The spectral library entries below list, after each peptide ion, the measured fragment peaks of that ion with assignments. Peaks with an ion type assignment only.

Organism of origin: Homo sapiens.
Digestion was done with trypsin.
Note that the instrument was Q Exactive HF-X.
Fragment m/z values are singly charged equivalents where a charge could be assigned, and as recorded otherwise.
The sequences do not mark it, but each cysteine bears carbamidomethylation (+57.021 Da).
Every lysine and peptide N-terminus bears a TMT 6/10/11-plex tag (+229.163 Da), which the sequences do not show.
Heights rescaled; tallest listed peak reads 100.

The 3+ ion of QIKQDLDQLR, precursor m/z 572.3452
112.09	7	immonium R-NH3
158.09	13	y(1)-NH3
175.12	53	y(1)
230.17	100	cleaved tag
358.23	17	b(1)
416.26	23	y(3)
471.31	5	b(2)
644.37	12	y(5)
828.57	9	b(3)
1071.66	25	b(5)
1299.77	21	b(7)
Chance of being right: 99%

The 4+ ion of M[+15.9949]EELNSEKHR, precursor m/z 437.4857
102.05	26	immonium E
110.07	67	immonium H
112.09	14	immonium R-NH3
157.11	6	y(1)-H2O
158.09	14	y(1)-NH3
175.12	100	y(1)
230.17	83	cleaved tag
312.18	6	y(2)
377.21	30	b(1)
442.25	17	b(2)-CH4SO
506.25	32	b(2)
571.29	19	b(3)-CH4SO
635.29	25	b(3)
669.44	13	y(3)
798.48	7	y(4)
885.51	40	y(5)
982.53	21	y(6)-NH3
999.55	84	y(6)
1095.61	11	y(7)-NH3
1112.64	37	y(7)
Chance of being right: 99%

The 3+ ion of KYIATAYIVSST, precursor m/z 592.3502
102.05	2	y(1)-H2O
120.07	6	y(1)
136.08	17	immonium Y
147.08	2	int. SS-CO
175.07	4	int. SS
189.09	7	y(2)-H2O
207.10	4	y(2)
230.17	6	cleaved tag
276.12	1	y(3)-H2O
587.43	1	b(1)
750.49	2	b(2)
835.58	3	a(3)
863.58	8	b(3)
934.61	11	b(4)
1007.67	4	a(5)
1017.65	6	b(5)-H2O
1035.66	34	b(5)
1078.70	11	a(6)
1088.69	12	b(6)-H2O
1106.70	100	b(6)
1241.77	17	a(7)
1269.76	62	b(7)
1354.85	2	a(8)
1382.85	8	b(8)
Chance of being right: 99%

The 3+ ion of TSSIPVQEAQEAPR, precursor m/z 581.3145
101.07	12	immonium Q
158.09	3	y(1)-NH3
169.13	26	int. PV-CO
175.12	20	y(1)
197.13	11	int. PV
200.10	5	int. AQ
230.11	4	int. QE-CO
230.17	23	cleaved tag
240.10	4	int. QE-H2O
255.15	20	y(2)-NH3
258.11	11	int. QE
272.17	18	y(2)
311.13	5	int. QEA-H2O
325.18	12	int. PVQ
329.15	10	int. QEA
331.22	5	b(1)
343.21	22	y(3)
418.25	11	b(2)
455.72	3	y(8)-H2O²⁺
472.25	12	y(4)
477.29	12	a(3)
487.27	16	b(3)-H2O
505.28	73	b(3)
583.28	5	y(5)-NH3
590.37	31	a(4)
600.31	16	y(5)
600.35	13	b(4)-H2O
618.37	100	b(4)
671.35	27	y(6)
715.42	11	b(5)
782.38	4	y(7)-H2O
786.49	4	a(6)
800.39	25	y(7)
814.49	12	b(6)
911.42	14	y(8)-NH3
928.45	13	y(8)
1027.52	8	y(9)
Chance of being right: 99%